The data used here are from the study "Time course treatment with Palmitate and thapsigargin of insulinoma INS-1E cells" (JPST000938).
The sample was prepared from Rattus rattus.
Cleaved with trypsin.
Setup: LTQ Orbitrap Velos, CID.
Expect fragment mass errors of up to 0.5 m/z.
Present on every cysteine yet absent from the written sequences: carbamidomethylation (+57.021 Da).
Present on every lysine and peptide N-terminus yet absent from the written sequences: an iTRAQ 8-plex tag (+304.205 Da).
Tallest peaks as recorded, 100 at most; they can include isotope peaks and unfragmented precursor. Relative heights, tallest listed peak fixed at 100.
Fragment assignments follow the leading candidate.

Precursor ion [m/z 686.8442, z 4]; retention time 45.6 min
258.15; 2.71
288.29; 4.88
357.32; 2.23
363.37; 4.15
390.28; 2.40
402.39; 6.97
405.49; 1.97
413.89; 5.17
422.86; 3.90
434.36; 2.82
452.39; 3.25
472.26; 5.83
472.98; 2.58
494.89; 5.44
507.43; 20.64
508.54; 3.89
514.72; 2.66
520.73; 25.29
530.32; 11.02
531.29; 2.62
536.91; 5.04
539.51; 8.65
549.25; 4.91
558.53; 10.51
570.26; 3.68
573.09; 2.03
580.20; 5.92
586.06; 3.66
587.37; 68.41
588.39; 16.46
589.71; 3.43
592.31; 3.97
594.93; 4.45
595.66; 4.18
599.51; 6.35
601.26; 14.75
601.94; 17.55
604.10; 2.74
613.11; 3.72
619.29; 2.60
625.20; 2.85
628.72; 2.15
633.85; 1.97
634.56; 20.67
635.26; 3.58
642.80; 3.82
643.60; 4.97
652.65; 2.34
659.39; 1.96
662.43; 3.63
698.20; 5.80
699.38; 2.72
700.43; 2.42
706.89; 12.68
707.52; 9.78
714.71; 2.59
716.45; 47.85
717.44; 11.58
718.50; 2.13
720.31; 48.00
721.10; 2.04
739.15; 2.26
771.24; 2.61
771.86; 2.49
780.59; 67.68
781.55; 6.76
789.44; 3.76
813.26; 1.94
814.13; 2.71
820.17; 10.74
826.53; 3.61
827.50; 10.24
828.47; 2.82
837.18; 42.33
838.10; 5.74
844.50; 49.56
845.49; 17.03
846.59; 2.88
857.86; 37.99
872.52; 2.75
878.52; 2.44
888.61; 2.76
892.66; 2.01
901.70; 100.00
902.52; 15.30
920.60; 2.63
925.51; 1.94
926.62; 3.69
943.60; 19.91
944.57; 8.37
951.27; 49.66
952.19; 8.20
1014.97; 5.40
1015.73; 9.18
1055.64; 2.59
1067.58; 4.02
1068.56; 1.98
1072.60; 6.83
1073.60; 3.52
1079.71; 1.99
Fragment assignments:
  288.29 y2+ +LR
  402.39 y3+ +N
  530.32 y4+ +Q
  587.37 y5+ +G
  716.45 y6+ +E
  844.50 y7+ +Q
  943.60 y8+ +V
  1072.60 y9+ +E
  434.36 b1+ +E
  507.43 b5++
  706.89 b9++
  780.59 b10++ +M(ox)
  837.18 b11++ +I
  901.70 b12++ +E
  951.27 b13++ +V
  826.53 y7-H2O+
  827.50 y7-NH3+
  531.29 y4+ 13C
  588.39 y5+ 13C
  717.44 y6+ 13C
  828.47 y7-NH3+ 13C
  845.49 y7+ 13C
  944.57 y8+ 13C
Candidate: EFRFEPSSQM(ox)IEVQEGQNLR
Estimated confidence: secure
Formula: C111[13C]7H186N33[15N]O39S; Error: -2.4 ppm; Backbone bonds with an ion: 12 of 19; Source protein: Nodal modulator 1 (Nomo1, D3ZSA9); Protein positions: 924-943; Precursor neutral mass: 2743.348 Da; Residues the ladder does not order: F2-E5, P6-Q9, L19-R20